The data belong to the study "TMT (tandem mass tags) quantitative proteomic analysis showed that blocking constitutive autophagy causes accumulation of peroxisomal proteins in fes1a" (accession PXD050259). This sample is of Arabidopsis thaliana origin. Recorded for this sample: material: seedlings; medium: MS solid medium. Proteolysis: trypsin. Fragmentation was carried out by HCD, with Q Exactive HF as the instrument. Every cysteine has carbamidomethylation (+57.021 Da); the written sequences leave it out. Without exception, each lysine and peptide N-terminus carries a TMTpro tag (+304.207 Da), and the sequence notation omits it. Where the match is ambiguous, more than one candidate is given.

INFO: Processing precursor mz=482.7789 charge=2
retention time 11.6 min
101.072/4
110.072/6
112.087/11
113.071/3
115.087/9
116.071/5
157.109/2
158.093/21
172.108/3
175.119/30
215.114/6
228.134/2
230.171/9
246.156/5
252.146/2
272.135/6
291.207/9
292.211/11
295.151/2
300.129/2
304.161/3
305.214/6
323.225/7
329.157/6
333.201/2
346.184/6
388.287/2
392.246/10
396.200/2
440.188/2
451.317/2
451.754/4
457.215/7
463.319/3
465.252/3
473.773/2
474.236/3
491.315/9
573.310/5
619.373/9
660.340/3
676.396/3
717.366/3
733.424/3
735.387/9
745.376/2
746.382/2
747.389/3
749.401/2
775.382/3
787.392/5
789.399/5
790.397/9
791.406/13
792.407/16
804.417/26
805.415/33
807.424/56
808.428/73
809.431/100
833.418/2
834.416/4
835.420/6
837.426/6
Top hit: SVQGGGR
Reliability: 99%
Runners-up: none
Precursor error: +1.1 ppm; Matched intensity: 24%; Observed mass: 963.543 Da; Stretches of unproven order: none
Ions assigned:
m/z 175.119: y1
m/z 346.184: y4
m/z 573.310: y6
m/z 392.246: b1
m/z 491.315: b2
m/z 619.373: b3
m/z 676.396: b4
m/z 733.424: b5
m/z 157.109: y1-H2O
m/z 158.093: y1-NH3
m/z 215.114: y2-NH3
m/z 272.135: y3-NH3
m/z 329.157: y4-NH3
m/z 457.215: y5-NH3
m/z 463.319: a2
m/z 473.773: parent-H2O²⁺
m/z 300.129: int. QGGG
m/z 101.072: immonium Q
m/z 112.087: immonium R-NH3
m/z 305.214: whole tag